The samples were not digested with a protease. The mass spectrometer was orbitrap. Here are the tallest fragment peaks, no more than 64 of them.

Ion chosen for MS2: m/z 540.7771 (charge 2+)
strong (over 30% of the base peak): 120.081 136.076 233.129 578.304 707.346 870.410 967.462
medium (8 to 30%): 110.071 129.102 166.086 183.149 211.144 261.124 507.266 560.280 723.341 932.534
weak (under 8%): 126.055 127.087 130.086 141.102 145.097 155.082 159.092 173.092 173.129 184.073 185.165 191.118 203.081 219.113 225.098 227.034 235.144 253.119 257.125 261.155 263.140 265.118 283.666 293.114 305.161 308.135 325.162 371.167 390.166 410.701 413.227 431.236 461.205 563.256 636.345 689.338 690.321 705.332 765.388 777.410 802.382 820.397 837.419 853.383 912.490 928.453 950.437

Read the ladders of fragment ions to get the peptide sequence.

Precursor: m/z 540.7771; charge: 2+; neutral mass: 1079.540 Da.

y series, reading in from the C-terminus, initial value water plus a proton (19.018):
y1 166.086: +147.068 = F
y? 507.266: +341.180 = an open gap
y? 578.304: +71.038 = A
y? 707.346: +129.042 = E
y? 870.410: +163.064 = Y
y? 967.462: +97.052 = P
From the final y ion to the full peptide (MH+): 113.08 = L/I

What the steps support is LPYEA<gap 341.180>F; they leave the rest open. Mass does not tell L from I, so L stands for either.

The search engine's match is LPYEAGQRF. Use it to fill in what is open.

The gap of 341.180 is GQR, calculated 341.181.
Total: 1079.540 Da calculated, 1079.540 Da from the precursor.

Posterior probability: 99%
Marked peaks:
166.086 y1
507.266 y4
578.304 y5
707.346 y6
870.410 y7
967.462 y8
211.144 b2
305.161 y2-NH3
689.338 y6-H2O
690.321 y6-NH3
853.383 y7-NH3
950.437 y8-NH3
183.149 a2
233.129 internal PY-CO
257.125 internal AGQ
261.124 internal PY
265.118 internal YE-CO
293.114 internal YE
390.166 internal PYE
413.227 internal AGQR
461.205 internal PYEA
120.081 imm(F)
136.076 imm(Y)